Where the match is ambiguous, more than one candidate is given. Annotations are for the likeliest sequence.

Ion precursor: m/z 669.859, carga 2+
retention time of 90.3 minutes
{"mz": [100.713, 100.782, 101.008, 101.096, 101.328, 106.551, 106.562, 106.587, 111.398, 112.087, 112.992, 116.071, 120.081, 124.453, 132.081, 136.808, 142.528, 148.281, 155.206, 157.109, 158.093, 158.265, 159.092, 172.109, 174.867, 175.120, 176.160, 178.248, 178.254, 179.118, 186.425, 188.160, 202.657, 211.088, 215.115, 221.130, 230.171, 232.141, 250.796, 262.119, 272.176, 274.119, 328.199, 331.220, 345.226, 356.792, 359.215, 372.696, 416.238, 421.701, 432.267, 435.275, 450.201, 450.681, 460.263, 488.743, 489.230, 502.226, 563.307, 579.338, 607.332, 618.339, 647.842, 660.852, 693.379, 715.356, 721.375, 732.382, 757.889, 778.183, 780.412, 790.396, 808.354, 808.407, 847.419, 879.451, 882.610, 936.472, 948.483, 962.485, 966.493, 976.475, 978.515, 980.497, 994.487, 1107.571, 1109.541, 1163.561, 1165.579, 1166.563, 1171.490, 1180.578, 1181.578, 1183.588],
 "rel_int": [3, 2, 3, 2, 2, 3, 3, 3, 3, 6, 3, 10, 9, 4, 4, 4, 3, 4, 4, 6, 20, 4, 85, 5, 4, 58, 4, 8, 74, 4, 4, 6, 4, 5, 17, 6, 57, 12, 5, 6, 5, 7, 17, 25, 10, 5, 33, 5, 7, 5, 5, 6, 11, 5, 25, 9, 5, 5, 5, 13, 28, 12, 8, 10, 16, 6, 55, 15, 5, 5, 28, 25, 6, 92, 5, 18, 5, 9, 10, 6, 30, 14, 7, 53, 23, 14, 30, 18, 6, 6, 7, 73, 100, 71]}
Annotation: {"175.12": "y(1)", "232.14": "y(2)", "345.23": "y(3)", "618.34": "y(5)", "732.38": "y(6)", "879.45": "y(7)", "980.50": "y(8)", "359.22": "b(1)", "460.26": "b(2)", "607.33": "b(3)", "721.38": "b(4)", "808.41": "b(5)", "994.49": "b(6)", "1107.57": "b(7)", "157.11": "y(1)-H2O", "158.09": "y(1)-NH3", "215.12": "y(2)-NH3", "328.20": "y(3)-NH3", "715.36": "y(6)-NH3", "962.49": "y(8)-H2O", "790.40": "b(5)-H2O", "976.48": "b(6)-H2O", "331.22": "a(1)", "432.27": "a(2)", "579.34": "a(3)", "693.38": "a(4)", "780.41": "a(5)", "966.49": "a(6)", "660.85": "p-H2O++", "262.12": "internal FN", "274.12": "internal SW", "450.20": "internal TFNS", "112.09": "immonium R-NH3", "120.08": "immonium F", "159.09": "immonium W", "230.17": "cleaved tag"}
Best candidate: [+229.1629]-ETFNSWLGR, 0.99
Modifications: a TMT 6/10/11-plex tag on the N-terminus
Molecular formula: C58[13C]4H92N15[15N]O17
Precursor neutral mass: 1337.703 Da

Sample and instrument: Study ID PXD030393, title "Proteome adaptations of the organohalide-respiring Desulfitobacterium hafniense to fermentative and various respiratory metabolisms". In terms of species, the sample is from Desulfitobacterium hafniense DCB-2. Enzymatic digestion was performed using trypsin. Instrument: Orbitrap Fusion Lumos, HCD.